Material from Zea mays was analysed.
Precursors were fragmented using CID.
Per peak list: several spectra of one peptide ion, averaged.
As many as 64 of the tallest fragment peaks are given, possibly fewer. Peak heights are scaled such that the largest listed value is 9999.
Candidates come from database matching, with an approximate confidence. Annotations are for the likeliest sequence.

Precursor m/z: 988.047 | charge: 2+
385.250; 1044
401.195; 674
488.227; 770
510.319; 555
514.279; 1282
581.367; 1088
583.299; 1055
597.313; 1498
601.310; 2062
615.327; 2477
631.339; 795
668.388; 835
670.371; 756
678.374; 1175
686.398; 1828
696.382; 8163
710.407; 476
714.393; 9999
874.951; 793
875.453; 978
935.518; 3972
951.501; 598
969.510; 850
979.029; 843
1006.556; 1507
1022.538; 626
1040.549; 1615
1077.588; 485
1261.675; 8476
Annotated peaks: 581.367 is y5 | 710.407 is y6 | 935.518 is y8 | 1006.556 is y9 | 1077.588 is y10 | 1261.675 is y12 | 631.339 is y12²⁺ | 874.951 is y17²⁺ | 514.279 is b5 | 615.327 is b6 | 714.393 is b7 | 969.510 is b10 | 1040.549 is b11 | 597.313 is b6-H2O | 696.382 is b7-H2O | 951.501 is b10-H2O | 1022.538 is b11-H2O | 686.398 is a7 | 979.029 is precursor-H2O²⁺ | 401.195 is int. LTGE | 875.453 is y17²⁺ 13C
Call: LLTGETVPSAAPQEPVPIR - 99%
Modifications: none | Calculated monoisotopic mass: 1974.0786 Da | Share of listed intensity explained: 86% | Cleavages seen: 9 of 18